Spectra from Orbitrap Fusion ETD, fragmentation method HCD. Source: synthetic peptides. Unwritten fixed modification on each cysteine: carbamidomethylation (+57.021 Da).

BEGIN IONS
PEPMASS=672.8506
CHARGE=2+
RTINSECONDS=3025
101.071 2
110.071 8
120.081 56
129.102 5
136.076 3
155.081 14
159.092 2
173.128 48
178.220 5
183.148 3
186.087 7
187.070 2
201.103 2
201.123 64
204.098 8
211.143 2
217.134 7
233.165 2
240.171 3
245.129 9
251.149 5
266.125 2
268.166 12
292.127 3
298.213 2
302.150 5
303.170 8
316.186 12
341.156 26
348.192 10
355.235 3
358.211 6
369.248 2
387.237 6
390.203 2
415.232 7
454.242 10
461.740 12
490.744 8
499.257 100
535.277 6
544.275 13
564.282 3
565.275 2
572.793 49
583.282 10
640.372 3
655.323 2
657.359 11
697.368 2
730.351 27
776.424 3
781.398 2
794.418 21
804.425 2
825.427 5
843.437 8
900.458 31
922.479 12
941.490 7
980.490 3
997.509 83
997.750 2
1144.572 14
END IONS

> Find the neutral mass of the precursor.
The m/z less the proton mass (1.00728), all multiplied by 2, is 1343.687 Da.

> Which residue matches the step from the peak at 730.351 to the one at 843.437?
The observed gap, 113.086, agrees with the residue mass of leucine or isoleucine (L/I), 113.084.

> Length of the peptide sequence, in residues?
12 residues long.

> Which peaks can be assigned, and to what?
101.071 -> Imm-Q; 110.071 -> Imm-H; 120.081 -> Imm-F; 155.081 -> internal PG; 173.128 -> a_2; 186.087 -> y_2-H2O; 187.070 -> y_2-NH3; 201.123 -> b_2; 204.098 -> y_2; 217.134 -> internal FP-CO; 245.129 -> internal FP; 251.149 -> internal IH; 266.125 -> internal HQ; 268.166 -> internal PGL; 302.150 -> internal FPG; 341.156 -> y_3; 348.192 -> b_3; 358.211 -> internal IFP; 390.203 -> internal LFE; 415.232 -> internal IFPG; 454.242 -> y_4; 490.744 -> y_9-NH3++; 499.257 -> y_9++; 544.275 -> internal PGLFE; 564.282 -> y_10-NH3++; 565.275 -> y_5-H2O; 572.793 -> y_10++; 583.282 -> y_5; 657.359 -> internal PGLFEI; 730.351 -> y_6; 825.427 -> y_7-H2O; 843.437 -> y_7; 900.458 -> y_8; 980.490 -> y_9-NH3; 997.509 -> y_9; 1144.572 -> y_10

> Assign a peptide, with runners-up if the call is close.
SIFPGLFEIHQG
Reliability: 99%

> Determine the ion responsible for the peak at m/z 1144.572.
m/z: 1144.572 | Ion: y_10 | Description: the last 10 residues (FPGLFEIHQG), charge 1+

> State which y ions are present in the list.
y2, y3, y4, y5, y6, y7, y8, y9 and y10.

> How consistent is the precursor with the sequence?
The deviation from the calculated m/z of 672.8510 is -0.5 ppm.

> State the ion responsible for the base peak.
Assignment for m/z 499.257: y_9++, i.e. the last 9 residues (PGLFEIHQG), charge 2+.